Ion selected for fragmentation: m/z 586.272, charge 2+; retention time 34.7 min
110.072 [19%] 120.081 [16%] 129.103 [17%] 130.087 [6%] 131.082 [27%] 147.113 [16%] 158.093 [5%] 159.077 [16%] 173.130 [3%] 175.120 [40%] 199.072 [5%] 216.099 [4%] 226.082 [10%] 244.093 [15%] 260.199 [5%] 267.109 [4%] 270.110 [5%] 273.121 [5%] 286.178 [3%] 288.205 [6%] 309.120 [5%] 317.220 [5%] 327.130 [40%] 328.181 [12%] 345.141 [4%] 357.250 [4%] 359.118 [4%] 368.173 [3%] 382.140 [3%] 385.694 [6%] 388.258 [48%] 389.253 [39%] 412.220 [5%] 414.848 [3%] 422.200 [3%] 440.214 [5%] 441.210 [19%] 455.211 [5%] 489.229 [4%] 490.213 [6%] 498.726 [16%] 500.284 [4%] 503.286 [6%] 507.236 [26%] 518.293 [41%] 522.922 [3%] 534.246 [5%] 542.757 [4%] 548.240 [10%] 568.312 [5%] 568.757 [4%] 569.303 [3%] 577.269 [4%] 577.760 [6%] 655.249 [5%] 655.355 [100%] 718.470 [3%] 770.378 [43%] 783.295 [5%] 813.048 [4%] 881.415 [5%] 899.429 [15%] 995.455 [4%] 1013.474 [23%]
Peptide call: SANEDHETIR
Estimated confidence: high
Modifications: none; Formula: C46H74N16O20; Calculated mass: 1170.5265 Da; Cleavages seen: 9 of 9
Peak assignments:
110.072 [19%] [H immonium] 120.081 [16%] [n/a] 129.103 [17%] [n/a] 130.087 [6%] [n/a] 131.082 [27%] [a2] 147.113 [16%] [n/a] 158.093 [5%] [y1-NH3] 159.077 [16%] [b2] 173.130 [3%] [n/a] 175.120 [40%] [y1] 199.072 [5%] [n/a] 216.099 [4%] [internal NE-CO] 226.082 [10%] [internal NE-H2O] 244.093 [15%] [internal NE] 260.199 [5%] [n/a] 267.109 [4%] [internal HE] 270.110 [5%] [n/a] 273.121 [5%] [b3] 286.178 [3%] [n/a] 288.205 [6%] [y2] 309.120 [5%] [n/a] 317.220 [5%] [n/a] 327.130 [40%] [n/a] 328.181 [12%] [y5^2+] 345.141 [4%] [n/a] 357.250 [4%] [n/a] 359.118 [4%] [internal NED] 368.173 [3%] [n/a] 382.140 [3%] [internal EDH] 385.694 [6%] [y6^2+] 388.258 [48%] [n/a] 389.253 [39%] [y3] 412.220 [5%] [n/a] 414.848 [3%] [n/a] 422.200 [3%] [n/a] 440.214 [5%] [n/a] 441.210 [19%] [y7-H2O^2+] 455.211 [5%] [n/a] 489.229 [4%] [n/a] 490.213 [6%] [b9-H2O^2+] 498.726 [16%] [y8-NH3^2+] 500.284 [4%] [y4-H2O] 503.286 [6%] [n/a] 507.236 [26%] [y8^2+] 518.293 [41%] [y4] 522.922 [3%] [n/a] 534.246 [5%] [y9-NH3^2+] 542.757 [4%] [y9^2+] 548.240 [10%] [n/a] 568.312 [5%] [n/a] 568.757 [4%] [n/a] 569.303 [3%] [n/a] 577.269 [4%] [p-H2O^2+] 577.760 [6%] [p-NH3^2+] 655.249 [5%] [n/a] 655.355 [100%] [y5] 718.470 [3%] [n/a] 770.378 [43%] [y6] 783.295 [5%] [b7] 813.048 [4%] [n/a] 881.415 [5%] [y7-H2O] 899.429 [15%] [y7] 995.455 [4%] [y8-H2O] 1013.474 [23%] [y8]

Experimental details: The sample analysed here came from Homo sapiens. Fragmented by HCD.